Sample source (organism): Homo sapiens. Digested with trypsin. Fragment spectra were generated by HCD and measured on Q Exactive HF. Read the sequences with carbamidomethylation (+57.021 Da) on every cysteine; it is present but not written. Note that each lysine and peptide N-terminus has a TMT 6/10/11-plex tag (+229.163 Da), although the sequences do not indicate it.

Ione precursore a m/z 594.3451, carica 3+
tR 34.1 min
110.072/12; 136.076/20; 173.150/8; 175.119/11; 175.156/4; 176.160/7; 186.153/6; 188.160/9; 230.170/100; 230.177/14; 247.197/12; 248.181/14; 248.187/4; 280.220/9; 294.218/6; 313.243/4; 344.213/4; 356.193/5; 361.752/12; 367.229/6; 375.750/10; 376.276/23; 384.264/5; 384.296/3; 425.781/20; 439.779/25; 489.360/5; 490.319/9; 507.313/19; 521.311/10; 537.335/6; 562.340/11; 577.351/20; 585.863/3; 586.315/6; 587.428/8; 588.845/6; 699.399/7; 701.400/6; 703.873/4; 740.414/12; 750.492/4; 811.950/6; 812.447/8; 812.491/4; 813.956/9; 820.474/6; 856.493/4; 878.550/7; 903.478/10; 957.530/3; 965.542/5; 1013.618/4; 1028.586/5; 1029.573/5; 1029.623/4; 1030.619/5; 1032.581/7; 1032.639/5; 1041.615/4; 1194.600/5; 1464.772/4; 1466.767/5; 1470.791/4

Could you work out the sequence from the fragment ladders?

For the precursor at m/z 594.3451 in charge state 3+, the neutral mass is 1780.013 Da.

y-ion series, C-terminus onward, starting at 19.018 (water plus a proton):
y1 376.276: +357.258 = K(+229.16)
y2 490.319: +114.043 = N
y3 577.351: +87.032 = S
y4 740.414: +163.063 = Y
y5 903.478: +163.064 = Y
y7 1194.600: +291.122 = maybe Q + Y; order not shown
Step from the last y ion to MH+: 586.42 = K(+229.16) with the terminal +229.16

Stepping through the b ions from the N-terminus, beginning from a proton (1.007):
b1 587.428: +586.421 = K(+229.16) with the terminal +229.16
b2 750.492: +163.064 = Y
b3 878.550: +128.058 = Q
b4 1041.615: +163.065 = Y

Spectrum assigned to KYQYYSNK (calc. 1780.013 Da).

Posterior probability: 99%
Peak labels:
* 136.076 = imm. Y
* 230.170 = tag ion
* 294.218 = b1++
* 375.750 = b2++
* 376.276 = y1+
* 439.779 = b3++
* 490.319 = y2+
* 521.311 = b4++
* 577.351 = y3+
* 587.428 = b1+
* 740.414 = y4+
* 750.492 = b2+
* 878.550 = b3+
* 903.478 = y5+
* 1013.618 = a4+
* 1041.615 = b4+
* 1194.600 = y7+